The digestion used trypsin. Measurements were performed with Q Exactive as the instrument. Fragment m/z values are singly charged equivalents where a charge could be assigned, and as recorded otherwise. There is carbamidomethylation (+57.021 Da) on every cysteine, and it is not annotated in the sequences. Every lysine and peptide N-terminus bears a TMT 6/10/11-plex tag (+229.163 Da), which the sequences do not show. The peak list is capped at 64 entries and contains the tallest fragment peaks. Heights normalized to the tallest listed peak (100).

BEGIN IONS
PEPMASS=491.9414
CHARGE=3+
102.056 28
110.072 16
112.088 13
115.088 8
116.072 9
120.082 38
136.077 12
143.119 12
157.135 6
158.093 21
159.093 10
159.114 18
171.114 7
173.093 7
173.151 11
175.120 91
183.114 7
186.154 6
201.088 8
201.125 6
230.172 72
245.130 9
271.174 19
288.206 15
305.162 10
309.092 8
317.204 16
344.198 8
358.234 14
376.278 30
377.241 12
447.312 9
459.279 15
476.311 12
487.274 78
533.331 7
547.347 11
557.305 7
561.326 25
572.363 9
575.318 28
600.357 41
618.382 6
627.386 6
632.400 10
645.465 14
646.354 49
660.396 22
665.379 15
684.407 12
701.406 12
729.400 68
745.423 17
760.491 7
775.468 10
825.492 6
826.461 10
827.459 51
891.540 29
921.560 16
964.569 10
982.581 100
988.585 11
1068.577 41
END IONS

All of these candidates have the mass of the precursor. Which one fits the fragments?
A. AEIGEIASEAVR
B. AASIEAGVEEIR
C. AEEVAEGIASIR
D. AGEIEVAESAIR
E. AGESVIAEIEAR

The answer is D.

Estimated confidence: high, 99%
Annotated peaks: 175.120 y1, 288.206 y2, 575.318 y5, 646.354 y6, 745.423 y7, 358.234 b2, 487.274 b3, 600.357 b4, 729.400 b5, 158.093 y1-NH3, 271.174 y2-NH3, 557.305 y5-H2O, 459.279 a3, 572.363 a4, 701.406 a5, 102.056 immonium E, 112.088 immonium R-NH3, 230.172 cleaved tag